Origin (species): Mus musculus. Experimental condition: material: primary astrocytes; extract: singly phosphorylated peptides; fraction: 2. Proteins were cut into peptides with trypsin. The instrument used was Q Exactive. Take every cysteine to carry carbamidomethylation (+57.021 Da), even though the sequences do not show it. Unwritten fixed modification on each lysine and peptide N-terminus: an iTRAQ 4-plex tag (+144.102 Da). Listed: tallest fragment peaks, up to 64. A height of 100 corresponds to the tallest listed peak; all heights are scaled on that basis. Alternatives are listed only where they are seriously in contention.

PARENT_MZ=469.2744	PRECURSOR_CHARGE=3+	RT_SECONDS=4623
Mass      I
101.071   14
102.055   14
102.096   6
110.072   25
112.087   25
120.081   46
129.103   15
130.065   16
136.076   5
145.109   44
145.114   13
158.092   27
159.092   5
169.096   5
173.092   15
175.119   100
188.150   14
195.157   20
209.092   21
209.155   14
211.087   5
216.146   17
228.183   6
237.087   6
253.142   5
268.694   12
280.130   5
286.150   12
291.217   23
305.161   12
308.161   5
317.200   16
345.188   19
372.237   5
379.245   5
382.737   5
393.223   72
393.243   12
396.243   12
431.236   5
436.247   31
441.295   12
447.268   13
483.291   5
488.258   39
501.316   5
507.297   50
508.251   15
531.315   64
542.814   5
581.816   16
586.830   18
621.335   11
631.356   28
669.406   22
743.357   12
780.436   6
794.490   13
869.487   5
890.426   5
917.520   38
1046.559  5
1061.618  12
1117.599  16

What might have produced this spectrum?
AEPAKIDAFR [secure]

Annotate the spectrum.
- imm E, 102.055
- imm R-NH3, 112.087
- imm F, 120.081
- tag ion, 145.109
- y1-NH3, 158.092
- internal PA, 169.096
- y1, 175.119
- a1, 188.150
- b1, 216.146
- y2-NH3, 305.161
- b2, 345.188
- y3, 393.223
- b5²⁺, 393.243
- internal PAK, 441.295
- y6²⁺, 447.268
- internal KID, 501.316
- b7²⁺, 507.297
- y4, 508.251
- y8²⁺, 531.315
- b8²⁺, 542.814
- y9-H2O²⁺, 586.830
- y5, 621.335
- internal PAKID, 669.406
- y8, 1061.618

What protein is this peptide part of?
Phosphoglycerate kinase 1 (Pgk1, P09411), residues 142 to 151.